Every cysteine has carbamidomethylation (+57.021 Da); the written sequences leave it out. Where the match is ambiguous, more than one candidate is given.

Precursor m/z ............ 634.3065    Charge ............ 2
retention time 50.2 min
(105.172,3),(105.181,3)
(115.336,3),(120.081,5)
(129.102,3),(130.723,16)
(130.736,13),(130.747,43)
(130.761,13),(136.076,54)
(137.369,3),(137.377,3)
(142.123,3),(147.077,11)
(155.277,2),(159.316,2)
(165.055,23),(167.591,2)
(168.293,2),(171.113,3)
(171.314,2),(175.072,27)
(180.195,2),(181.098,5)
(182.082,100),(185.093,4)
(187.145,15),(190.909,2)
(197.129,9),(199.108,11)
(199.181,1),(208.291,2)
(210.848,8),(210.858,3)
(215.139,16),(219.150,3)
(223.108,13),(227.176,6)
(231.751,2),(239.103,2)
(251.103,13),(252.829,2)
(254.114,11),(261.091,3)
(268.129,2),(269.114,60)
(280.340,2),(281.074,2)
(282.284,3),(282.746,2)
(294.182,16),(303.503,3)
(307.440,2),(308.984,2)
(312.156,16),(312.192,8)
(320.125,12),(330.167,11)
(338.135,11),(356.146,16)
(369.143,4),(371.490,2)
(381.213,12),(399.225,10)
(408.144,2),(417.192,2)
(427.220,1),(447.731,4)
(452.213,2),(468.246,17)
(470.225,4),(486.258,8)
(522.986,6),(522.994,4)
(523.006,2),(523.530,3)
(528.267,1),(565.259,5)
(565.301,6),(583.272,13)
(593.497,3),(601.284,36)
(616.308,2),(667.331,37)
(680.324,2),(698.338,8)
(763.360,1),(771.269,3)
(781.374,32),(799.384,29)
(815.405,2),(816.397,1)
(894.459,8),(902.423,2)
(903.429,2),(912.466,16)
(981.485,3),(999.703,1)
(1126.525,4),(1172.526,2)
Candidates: {"LTDPSSPTISSY": "very strong"}
Modifications: none
Formula: C55H86N12O22
Precursor error: +0.4 ppm
Backbone bonds with an ion: 9 of 11
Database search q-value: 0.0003
Source protein: Spindle and kinetochore-associated protein 3 (SKA3, Q8IX90)
Taxon: Homo sapiens
Observed mass: 1266.598 Da
Ion assignments: 182.082 y1; 269.114 y2; 356.146 y3; 667.331 y6; 215.139 b2; 330.167 b3; 427.220 b4; 601.284 b6; 698.338 b7; 799.384 b8; 912.466 b9; 251.103 y2-H2O; 338.135 y3-H2O; 197.129 b2-H2O; 312.156 b3-H2O; 583.272 b6-H2O; 680.324 b7-H2O; 781.374 b8-H2O; 894.459 b9-H2O; 981.485 b10-H2O; 187.145 a2; 399.225 a4; 147.077 int SS-CO; 171.113 int PT-CO; 175.072 int SS; 181.098 int PT-H2O; 185.093 int PS; 199.108 int PT; 294.182 int PTI-H2O; 312.192 int PTI; 470.225 int PSSPT; 486.258 int PTISS; 136.076 imm Y

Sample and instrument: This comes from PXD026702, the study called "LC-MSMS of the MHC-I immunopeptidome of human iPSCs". Sample origin: Homo sapiens. Digestion enzyme: none used. The measurements were made on Q Exactive HF.